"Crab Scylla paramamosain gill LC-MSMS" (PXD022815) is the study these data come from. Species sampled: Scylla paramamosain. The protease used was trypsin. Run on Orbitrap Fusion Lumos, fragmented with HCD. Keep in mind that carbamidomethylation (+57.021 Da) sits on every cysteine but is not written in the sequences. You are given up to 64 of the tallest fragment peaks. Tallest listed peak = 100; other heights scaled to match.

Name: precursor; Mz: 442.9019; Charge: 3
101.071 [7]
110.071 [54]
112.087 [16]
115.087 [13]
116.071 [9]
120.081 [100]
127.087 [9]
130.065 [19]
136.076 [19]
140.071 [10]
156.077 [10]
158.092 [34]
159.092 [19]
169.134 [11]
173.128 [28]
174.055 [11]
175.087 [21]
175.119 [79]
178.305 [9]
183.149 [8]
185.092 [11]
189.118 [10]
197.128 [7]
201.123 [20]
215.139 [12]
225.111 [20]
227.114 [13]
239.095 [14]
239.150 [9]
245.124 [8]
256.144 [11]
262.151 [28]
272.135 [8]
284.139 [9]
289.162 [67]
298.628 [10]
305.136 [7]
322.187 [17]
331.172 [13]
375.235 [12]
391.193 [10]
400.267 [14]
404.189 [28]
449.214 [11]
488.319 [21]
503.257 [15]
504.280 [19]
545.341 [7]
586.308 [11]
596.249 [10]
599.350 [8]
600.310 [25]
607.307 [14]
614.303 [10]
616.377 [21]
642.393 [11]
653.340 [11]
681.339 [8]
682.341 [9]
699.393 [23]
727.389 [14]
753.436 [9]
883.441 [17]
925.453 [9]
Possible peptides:
1) LSSRPWPVDGGR - secure
PTMs: none
Molecular formula: C58H91N19O17
Calculated mass: 1325.6840 Da
Bond coverage: 8 of 11
Protein match: Lethal giant larvae homologue 2 domain-containing protein (O3P69_019122, A0AAW0SUN9)
Position in protein: 416-427
Protein's organism: Scylla paramamosain
Observed mass: 1325.684 Da
Order taken from the database: S3-R4, P5-W6
Annotation:
101.071 [7] "none"
110.071 [54] "none"
112.087 [16] "R-NH3 immonium"
115.087 [13] "none"
116.071 [9] "none"
120.081 [100] "none"
127.087 [9] "none"
130.065 [19] "none"
136.076 [19] "none"
140.071 [10] "none"
156.077 [10] "none"
158.092 [34] "y_1-NH3+"
159.092 [19] "W immonium"
169.134 [11] "none"
173.128 [28] "a_2+"
174.055 [11] "none"
175.087 [21] "none"
175.119 [79] "y_1+"
178.305 [9] "none"
183.149 [8] "none"
185.092 [11] "none"
189.118 [10] "none"
197.128 [7] "none"
201.123 [20] "b_2+"
215.139 [12] "none"
225.111 [20] "none"
227.114 [13] "none"
239.095 [14] "none"
239.150 [9] "none"
245.124 [8] "none"
256.144 [11] "none"
262.151 [28] "b_5-H2O++"
272.135 [8] "y_3-NH3+"
284.139 [9] "none"
289.162 [67] "y_3+"
298.628 [10] "none"
305.136 [7] "none"
322.187 [17] "none"
331.172 [13] "internal SSR"
375.235 [12] "none"
391.193 [10] "none"
400.267 [14] "none"
404.189 [28] "y_4+"
449.214 [11] "none"
488.319 [21] "none"
503.257 [15] "y_5+"
504.280 [19] "none"
545.341 [7] "none"
586.308 [11] "none"
596.249 [10] "none"
599.350 [8] "none"
600.310 [25] "y_6+"
607.307 [14] "y_11++"
614.303 [10] "none"
616.377 [21] "none"
642.393 [11] "none"
653.340 [11] "none"
681.339 [8] "none"
682.341 [9] "none"
699.393 [23] "a_6+"
727.389 [14] "b_6+"
753.436 [9] "none"
883.441 [17] "y_8+"
925.453 [9] "none"